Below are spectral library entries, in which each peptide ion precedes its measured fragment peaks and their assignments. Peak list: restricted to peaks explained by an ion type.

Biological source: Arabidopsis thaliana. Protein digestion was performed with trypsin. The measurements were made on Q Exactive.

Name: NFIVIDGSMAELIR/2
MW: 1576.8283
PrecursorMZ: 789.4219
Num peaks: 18
175.119 11 y(1)
185.164 11 internal IV-CO
201.123 32 internal ID-CO
213.159 11 internal IV
229.118 12 internal ID
234.124 48 a(2)
261.159 5 internal FI
262.118 48 b(2)
288.202 6 y(2)
357.189 6 b(3)-H2O
375.202 76 b(3)
474.273 16 b(4)
732.407 8 y(6)
876.458 50 y(8)
991.487 67 y(9)
1104.569 100 y(10)
1203.637 97 y(11)
1316.717 26 y(12)
Confidence in the match: 0.99

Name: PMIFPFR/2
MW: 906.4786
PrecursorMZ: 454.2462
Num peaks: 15
158.092 1 y(1)-NH3
175.119 16 y(1)
201.105 47 a(2)
217.135 8 internal MI-CO
229.100 38 b(2)
245.129 6 internal MI
305.159 2 y(2)-NH3
342.184 8 b(3)
401.228 3 y(3)-H2O
402.213 23 y(3)-NH3
419.239 26 y(3)
549.282 9 y(4)-NH3
566.307 43 y(4)
679.391 100 y(5)
810.432 75 y(6)
Confidence in the match: 0.99

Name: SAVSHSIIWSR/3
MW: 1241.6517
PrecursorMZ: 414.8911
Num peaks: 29
159.079 28 b(2)
175.119 12 y(1)
197.103 6 internal SH-CO
207.087 5 internal SH-H2O
225.099 36 internal SH
245.125 5 y(2)-NH3
262.148 11 y(2)
306.155 6 internal VSH-H2O
312.131 6 internal SHS
324.166 9 internal VSH
411.198 5 internal VSHS
430.216 4 y(3)-H2O
431.203 7 y(3)-NH3
440.743 22 y(7)-H2O++
448.229 42 y(3)
449.748 40 y(7)++
484.258 12 y(8)-H2O++
493.264 31 y(8)++
533.791 12 y(9)-H2O++
542.797 28 y(9)++
551.255 5 b(6)-H2O
561.313 41 y(4)
578.316 12 y(10)++
664.341 8 b(7)-H2O
674.393 32 y(5)
743.420 7 y(6)-H2O
761.430 100 y(6)
898.486 13 y(7)
985.515 12 y(8)
Confidence in the match: 0.99

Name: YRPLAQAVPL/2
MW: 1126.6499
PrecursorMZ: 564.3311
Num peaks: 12
143.118 9 internal AV-CO
171.113 3 internal AV
229.154 100 y(2)
320.172 3 b(2)
365.205 10 b(6)++
400.725 9 b(7)++
450.261 4 b(8)++
601.351 7 b(5)
729.401 18 b(6)
800.439 46 b(7)
871.513 86 a(8)
899.510 75 b(8)
Confidence in the match: 0.98